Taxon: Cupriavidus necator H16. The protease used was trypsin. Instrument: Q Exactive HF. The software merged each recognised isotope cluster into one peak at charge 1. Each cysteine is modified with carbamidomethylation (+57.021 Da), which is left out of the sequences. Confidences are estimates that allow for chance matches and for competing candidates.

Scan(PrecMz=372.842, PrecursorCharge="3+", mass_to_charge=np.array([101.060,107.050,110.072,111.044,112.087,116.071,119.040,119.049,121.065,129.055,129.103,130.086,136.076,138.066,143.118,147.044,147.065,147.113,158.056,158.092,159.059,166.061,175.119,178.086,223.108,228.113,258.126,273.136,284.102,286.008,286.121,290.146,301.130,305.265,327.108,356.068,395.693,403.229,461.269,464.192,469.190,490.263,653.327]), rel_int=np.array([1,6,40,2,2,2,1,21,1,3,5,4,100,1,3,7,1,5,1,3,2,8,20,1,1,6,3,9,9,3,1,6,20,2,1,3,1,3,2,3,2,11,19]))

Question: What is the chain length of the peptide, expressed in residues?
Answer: The peptide is 8 residues long.

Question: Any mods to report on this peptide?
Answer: No reportable modification.

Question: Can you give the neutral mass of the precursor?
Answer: The m/z less the proton mass (1.00728), all multiplied by 3, is 1115.504 Da.

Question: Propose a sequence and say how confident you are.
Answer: YYHYSLDR
Confidence: high

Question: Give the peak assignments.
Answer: imm(Y) 136.076, imm(H) 110.072, int(YH) 301.130, y1 175.119, y5 653.327, y4 490.263, int(YH-CO) 273.136, y2 290.146, y3 403.229, b3 464.192, y1-NH3 158.092, imm(R-NH3) 112.087, y6^2+ 395.693

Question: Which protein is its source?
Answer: Probable ferrisiderophore receptor protein, TonB dependent (PHG126, Q7WXJ8), residues 317 to 324; it is shared, with other genes numbering 3.